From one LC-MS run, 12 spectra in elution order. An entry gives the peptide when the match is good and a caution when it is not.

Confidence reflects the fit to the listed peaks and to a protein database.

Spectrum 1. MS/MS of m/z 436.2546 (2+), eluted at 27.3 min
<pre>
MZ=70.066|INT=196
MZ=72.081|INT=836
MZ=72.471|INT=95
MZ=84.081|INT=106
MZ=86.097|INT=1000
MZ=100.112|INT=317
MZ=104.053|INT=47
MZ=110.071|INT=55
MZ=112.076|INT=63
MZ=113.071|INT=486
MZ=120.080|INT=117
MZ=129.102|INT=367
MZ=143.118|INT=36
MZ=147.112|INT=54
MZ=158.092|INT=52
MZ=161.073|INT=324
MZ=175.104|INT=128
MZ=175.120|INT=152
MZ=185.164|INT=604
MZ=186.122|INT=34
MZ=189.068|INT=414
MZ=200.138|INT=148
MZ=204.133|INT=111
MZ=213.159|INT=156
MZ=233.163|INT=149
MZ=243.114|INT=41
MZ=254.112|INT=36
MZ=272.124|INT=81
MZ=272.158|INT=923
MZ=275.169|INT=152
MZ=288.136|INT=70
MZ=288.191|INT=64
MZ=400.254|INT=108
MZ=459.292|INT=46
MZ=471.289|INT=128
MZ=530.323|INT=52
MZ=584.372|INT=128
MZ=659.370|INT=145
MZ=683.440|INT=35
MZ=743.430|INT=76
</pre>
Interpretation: GMVLAK(fo)PK (very low); GMVLAKPK(fo) (very low)
Same sequence; the site is what is uncertain.
Neutral mass: 870.495 Da
Assigned peaks for the first candidate:
70.066 → Imm-P
72.081 → Imm-V
84.081 → Imm-K-NH3
86.097 → Imm-L/I
104.053 → Imm-M
129.102 → y1-H2O
147.112 → y1
161.073 → a2
185.164 → internal VL-CO
189.068 → b2
213.159 → internal VL
288.136 → b3
400.254 → y3
471.289 → y4
584.372 → y5
683.440 → y6

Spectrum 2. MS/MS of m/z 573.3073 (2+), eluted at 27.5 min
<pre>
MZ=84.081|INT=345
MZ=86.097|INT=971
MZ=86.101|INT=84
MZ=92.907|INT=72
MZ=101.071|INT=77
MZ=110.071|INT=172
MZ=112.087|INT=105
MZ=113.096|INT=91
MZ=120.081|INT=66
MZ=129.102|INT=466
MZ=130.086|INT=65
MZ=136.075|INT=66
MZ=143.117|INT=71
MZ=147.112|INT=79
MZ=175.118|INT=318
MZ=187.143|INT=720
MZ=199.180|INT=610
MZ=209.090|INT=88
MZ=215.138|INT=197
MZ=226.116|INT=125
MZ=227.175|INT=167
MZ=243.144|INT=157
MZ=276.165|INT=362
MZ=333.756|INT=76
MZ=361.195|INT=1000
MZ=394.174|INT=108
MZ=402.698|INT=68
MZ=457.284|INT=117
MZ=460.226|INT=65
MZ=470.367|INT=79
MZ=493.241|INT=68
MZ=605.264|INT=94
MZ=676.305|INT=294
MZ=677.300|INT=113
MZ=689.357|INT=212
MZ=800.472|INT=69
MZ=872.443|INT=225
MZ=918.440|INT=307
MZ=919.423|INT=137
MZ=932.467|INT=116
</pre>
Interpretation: LINKAEDWR via the M+1 peak (very high)
Modifications: none; Bond coverage: 6 of 8; Neutral mass: 1144.600 Da (M+1 peak)
Assigned peaks:
84.081 → Imm-K-NH3
86.097 → Imm-L/I
112.087 → Imm-R-NH3
175.118 → y1
199.180 → a2
227.175 → b2
243.144 → internal NK
361.195 → y2
402.698 → y6^2+
605.264 → y4
676.305 → y5
918.440 → y7

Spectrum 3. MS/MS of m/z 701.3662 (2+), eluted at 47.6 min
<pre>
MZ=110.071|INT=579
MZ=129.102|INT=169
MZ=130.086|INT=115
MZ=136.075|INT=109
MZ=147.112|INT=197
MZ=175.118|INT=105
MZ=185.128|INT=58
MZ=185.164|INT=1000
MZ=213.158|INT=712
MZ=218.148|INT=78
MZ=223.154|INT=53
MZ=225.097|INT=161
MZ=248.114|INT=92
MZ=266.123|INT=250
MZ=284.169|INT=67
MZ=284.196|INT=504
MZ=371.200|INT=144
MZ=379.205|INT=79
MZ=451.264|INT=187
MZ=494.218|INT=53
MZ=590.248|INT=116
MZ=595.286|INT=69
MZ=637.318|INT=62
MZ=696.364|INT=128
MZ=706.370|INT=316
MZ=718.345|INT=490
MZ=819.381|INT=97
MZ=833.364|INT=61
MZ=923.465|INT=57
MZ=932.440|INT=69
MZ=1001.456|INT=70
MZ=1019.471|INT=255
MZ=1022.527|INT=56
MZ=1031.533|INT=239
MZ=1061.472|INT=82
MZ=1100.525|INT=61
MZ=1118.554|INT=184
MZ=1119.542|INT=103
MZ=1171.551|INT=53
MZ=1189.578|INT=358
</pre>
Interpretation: VIAVSVDPLDSHK + a sodium ion in place of a proton (+21.982 Da) (site open) (high)
Neutral mass: 1400.718 Da
Assigned peaks:
110.071 → Imm-H
129.102 → y1-H2O
130.086 → y1-NH3
147.112 → y1
185.128 → internal IA
185.164 → a2
213.158 → b2
225.097 → internal SH
284.169 → y2
284.196 → b3
371.200 → y3
595.286 → y11^2+
696.364 → y6
706.370 → b7
833.364 → y7
932.440 → y8
1001.456 → y9-H2O
1019.471 → y9
1031.533 → b10
1100.525 → y10-H2O
1118.554 → b11
1189.578 → y11

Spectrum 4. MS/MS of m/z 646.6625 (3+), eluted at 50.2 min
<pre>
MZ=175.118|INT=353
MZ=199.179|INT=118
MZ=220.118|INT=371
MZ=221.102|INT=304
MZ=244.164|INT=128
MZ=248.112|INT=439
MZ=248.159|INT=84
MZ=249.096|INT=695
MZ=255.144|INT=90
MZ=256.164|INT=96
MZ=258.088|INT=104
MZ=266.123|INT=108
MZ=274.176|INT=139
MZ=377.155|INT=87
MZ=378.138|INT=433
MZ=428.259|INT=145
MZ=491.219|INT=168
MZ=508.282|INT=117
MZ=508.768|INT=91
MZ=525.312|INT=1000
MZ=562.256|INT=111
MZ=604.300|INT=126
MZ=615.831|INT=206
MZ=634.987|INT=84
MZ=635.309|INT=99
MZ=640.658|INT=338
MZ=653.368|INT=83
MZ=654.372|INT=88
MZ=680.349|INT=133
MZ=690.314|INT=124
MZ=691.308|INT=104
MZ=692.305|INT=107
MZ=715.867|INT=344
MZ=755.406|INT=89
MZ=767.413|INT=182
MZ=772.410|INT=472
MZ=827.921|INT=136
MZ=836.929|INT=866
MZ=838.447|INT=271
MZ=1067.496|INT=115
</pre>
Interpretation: QHELAELGTVANQPGPVR + a sodium ion in place of a proton (+21.982 Da) (site open) (high)
Neutral mass: 1936.966 Da
Assigned peaks:
175.118 → y1
248.112 → b2-H2O
249.096 → b2-NH3
266.123 → b2
377.155 → b3-H2O
378.138 → b3-NH3
428.259 → y4
491.219 → b4-NH3
508.282 → y5-NH3
525.312 → y5
562.256 → b5-NH3
640.658 → p-H2O^3+
653.368 → y6
680.349 → y13^2+
715.867 → y14^2+
767.413 → y7
772.410 → y15^2+
827.921 → y16-H2O^2+
836.929 → y16^2+
838.447 → y8

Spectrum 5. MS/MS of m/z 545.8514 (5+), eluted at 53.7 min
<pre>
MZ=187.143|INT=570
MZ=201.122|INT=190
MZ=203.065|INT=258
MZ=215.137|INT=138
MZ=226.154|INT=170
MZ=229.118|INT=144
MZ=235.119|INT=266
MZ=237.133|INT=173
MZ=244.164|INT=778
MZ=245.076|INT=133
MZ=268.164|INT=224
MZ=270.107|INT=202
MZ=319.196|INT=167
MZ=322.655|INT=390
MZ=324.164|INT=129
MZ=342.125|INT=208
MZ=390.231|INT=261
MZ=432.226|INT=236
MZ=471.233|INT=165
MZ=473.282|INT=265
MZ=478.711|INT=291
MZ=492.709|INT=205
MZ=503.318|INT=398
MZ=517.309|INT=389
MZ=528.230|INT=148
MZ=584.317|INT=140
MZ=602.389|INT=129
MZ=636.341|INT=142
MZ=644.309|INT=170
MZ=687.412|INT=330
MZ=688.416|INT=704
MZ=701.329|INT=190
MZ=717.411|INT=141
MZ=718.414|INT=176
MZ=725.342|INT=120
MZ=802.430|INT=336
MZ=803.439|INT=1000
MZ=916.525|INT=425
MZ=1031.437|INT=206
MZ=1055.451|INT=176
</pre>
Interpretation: SDDGGKTWHAPGTKPEDLMGPDGMPK via the M+1 peak (high)
Modifications: none; Bond coverage: 7 of 25; Neutral mass: 2724.221 Da (M+1 peak)
Assigned peaks:
203.065 → b2
226.154 → y2-H2O
244.164 → y2
270.107 → internal GPD
322.655 → y6^2+
432.226 → y4
492.709 → b9^2+
528.230 → b10^2+
644.309 → y6
701.329 → y7
1055.451 → b10

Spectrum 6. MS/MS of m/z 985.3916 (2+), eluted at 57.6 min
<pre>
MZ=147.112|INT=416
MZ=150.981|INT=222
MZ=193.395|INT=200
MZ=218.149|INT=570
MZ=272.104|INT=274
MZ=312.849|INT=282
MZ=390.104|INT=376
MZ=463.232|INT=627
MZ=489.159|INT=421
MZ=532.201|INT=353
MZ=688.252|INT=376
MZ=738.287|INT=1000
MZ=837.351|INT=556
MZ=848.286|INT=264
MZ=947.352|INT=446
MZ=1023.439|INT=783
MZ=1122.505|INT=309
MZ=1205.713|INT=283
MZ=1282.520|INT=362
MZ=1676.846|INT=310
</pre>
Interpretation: C(pyrocam)KGC(cam)AQC(cam)VWVC(cam)DNMAK (moderate)
Neutral mass: 1968.769 Da
Assigned peaks:
147.112 → y1
218.149 → y2
272.104 → b2
390.104 → internal C(cam)DN
463.232 → y4
489.159 → b4
688.252 → b6
738.287 → y6
837.351 → y7
848.286 → b7
947.352 → b8
1023.439 → y8
1122.505 → y9
1282.520 → y10

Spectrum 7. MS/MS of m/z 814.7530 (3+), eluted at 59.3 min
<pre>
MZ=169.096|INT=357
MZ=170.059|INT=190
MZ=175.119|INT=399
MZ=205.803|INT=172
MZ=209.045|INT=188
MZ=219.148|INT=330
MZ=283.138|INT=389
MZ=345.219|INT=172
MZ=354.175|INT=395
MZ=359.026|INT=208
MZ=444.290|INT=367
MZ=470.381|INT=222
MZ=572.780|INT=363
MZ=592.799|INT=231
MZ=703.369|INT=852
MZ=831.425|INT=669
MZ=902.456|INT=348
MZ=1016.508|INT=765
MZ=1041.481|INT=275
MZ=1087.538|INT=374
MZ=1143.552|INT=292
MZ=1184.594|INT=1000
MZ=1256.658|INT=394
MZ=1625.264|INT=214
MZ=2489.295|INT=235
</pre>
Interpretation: WKDDKIEVEIPANAQSGDVAVR via the M+2 peak (high)
Modifications: none; Bond coverage: 10 of 21; Neutral mass: 2441.237 Da (M+2 peak)
Assigned peaks:
169.096 → internal PA
175.119 → y1
283.138 → internal PAN
345.219 → y3
354.175 → internal PANA
444.290 → y4
592.799 → y12^2+
703.369 → y7
831.425 → y8
902.456 → y9
1016.508 → y10
1087.538 → y11
1143.552 → b9
1184.594 → y12
1256.658 → b10

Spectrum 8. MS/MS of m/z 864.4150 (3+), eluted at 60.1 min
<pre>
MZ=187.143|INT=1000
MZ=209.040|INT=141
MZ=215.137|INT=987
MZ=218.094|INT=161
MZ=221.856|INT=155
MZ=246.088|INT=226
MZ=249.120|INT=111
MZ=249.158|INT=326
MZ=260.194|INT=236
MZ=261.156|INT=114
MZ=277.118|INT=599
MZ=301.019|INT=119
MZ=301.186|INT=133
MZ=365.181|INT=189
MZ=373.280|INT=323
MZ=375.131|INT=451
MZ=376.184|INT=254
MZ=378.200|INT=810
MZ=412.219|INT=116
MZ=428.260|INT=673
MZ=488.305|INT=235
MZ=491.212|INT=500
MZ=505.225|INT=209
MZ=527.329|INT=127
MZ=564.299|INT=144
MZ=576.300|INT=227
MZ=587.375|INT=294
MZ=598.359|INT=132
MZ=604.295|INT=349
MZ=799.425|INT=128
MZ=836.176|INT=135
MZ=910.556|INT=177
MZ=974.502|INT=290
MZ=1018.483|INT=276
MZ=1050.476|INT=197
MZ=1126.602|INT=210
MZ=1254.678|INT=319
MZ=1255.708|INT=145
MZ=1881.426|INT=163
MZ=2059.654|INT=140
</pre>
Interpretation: TIYIPVDNSDHSNTAVDVGVQM(ox)AK via the M+1 peak (very low)
Neutral mass: 2590.223 Da (M+1 peak)
Assigned peaks:
187.143 → a2
215.137 → b2
301.186 → y3-CH4SO
365.181 → y3
378.200 → b3
799.425 → y8-CH4SO
1018.483 → y20-CH4SO^2+
1050.476 → y20^2+

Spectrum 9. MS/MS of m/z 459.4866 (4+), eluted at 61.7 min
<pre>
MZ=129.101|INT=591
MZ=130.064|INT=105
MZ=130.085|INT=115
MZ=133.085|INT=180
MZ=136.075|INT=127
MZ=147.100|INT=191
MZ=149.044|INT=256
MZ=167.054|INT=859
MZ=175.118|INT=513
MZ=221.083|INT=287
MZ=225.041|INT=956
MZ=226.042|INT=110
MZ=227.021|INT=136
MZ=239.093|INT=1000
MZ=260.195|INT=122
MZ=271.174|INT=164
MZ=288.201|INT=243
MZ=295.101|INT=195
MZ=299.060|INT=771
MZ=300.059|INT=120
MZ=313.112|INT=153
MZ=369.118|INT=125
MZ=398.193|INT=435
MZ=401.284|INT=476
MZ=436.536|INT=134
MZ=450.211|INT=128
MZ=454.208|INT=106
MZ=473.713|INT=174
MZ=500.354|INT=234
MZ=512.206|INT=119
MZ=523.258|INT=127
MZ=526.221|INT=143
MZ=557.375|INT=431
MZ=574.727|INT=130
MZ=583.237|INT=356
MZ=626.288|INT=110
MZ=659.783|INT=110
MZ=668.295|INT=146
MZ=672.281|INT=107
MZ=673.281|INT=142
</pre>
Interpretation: KVLDEGQAGDNIGVLLR with a calcium ion in place of two protons (+37.947 Da) (unlocalised) (low)
Neutral mass: 1833.917 Da
Assigned peaks:
175.118 → y1
271.174 → y2-NH3
288.201 → y2
401.284 → y3
500.354 → y4
526.221 → b10^2+
557.375 → y5
574.727 → b11-NH3^2+
583.237 → b11^2+
659.783 → b13-NH3^2+
668.295 → b13^2+

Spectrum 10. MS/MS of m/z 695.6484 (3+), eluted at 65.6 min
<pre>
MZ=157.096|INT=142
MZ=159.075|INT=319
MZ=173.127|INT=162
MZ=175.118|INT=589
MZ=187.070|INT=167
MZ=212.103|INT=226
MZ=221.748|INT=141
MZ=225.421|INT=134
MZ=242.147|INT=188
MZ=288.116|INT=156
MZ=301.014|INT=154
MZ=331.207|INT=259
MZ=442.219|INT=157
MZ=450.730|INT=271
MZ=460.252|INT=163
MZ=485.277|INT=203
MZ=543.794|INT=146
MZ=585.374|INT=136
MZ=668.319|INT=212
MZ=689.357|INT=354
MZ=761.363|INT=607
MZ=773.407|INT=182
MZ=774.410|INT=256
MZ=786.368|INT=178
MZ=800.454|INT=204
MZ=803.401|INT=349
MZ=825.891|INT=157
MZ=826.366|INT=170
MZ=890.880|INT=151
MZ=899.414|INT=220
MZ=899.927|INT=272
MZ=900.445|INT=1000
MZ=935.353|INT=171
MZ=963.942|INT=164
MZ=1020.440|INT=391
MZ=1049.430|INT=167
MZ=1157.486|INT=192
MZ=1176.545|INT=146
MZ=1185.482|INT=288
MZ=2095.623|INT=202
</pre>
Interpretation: no peptide assigned
Neutral mass: 2083.923 Da

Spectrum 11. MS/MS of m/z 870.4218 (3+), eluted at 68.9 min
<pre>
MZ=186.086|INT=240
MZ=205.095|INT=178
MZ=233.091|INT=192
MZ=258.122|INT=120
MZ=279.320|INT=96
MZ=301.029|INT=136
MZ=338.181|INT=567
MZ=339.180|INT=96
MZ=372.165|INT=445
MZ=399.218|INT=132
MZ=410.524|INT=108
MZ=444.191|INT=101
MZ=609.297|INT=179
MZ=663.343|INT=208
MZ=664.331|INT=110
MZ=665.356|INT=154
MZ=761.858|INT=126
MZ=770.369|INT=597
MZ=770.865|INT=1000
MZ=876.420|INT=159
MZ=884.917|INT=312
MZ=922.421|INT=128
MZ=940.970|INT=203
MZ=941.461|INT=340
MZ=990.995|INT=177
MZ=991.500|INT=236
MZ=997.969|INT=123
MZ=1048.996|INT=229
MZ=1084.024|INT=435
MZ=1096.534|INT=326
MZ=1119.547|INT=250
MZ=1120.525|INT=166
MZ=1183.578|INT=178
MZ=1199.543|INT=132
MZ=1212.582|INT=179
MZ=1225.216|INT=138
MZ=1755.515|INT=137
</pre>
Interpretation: NAWAADVIIDHSVPGNENRPN(deam)YR (moderate)
Neutral mass: 2608.244 Da
Assigned peaks:
186.086 → b2
258.122 → internal AW
338.181 → y2
372.165 → b3
761.858 → y13-H2O^2+
770.865 → y13^2+
884.917 → y15^2+
941.461 → y16^2+
990.995 → y17^2+
991.500 → y17^2+ M+1
1084.024 → y19^2+
1119.547 → y20^2+
1199.543 → y10-H2O
1212.582 → y21^2+

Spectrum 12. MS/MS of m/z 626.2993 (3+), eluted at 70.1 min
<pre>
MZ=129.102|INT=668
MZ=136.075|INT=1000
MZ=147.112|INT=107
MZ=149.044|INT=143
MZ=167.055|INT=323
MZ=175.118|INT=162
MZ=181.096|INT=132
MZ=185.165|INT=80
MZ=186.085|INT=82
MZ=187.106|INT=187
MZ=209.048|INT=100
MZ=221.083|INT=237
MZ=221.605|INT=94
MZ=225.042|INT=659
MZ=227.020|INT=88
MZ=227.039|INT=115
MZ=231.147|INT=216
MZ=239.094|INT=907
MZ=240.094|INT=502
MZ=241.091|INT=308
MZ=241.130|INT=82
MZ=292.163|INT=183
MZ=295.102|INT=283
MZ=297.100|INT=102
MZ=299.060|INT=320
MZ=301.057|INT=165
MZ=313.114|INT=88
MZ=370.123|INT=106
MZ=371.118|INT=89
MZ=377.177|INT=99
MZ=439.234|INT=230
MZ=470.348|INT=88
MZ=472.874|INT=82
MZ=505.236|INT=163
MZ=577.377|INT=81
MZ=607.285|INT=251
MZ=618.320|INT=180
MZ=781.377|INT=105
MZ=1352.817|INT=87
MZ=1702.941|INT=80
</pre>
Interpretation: VVVHMDGLDEYLQSDR via the M+1 peak (high)
Modifications: none; Bond coverage: 5 of 15; Neutral mass: 1875.876 Da (M+1 peak)
Assigned peaks:
136.075 → Imm-Y
175.118 → y1
377.177 → y3
505.236 → y4
618.320 → y5
781.377 → y6

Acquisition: Origin (species): Nitrospira moscoviensis. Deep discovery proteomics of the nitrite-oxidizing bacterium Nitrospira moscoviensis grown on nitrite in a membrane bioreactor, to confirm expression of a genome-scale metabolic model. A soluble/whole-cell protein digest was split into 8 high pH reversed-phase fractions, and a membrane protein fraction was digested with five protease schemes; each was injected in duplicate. The sample: run type: fraction series; strain: M-1; genome: NZ_CP011801.1; material: cells; medium: NOB mineral salts medium with nitrite; setting: membrane bioreactor, steady state; extract: soluble protein fraction, high pH reversed-phase fractionated; fraction: high pH fraction 4. Digestion protease: trypsin. Data were collected on Q Exactive.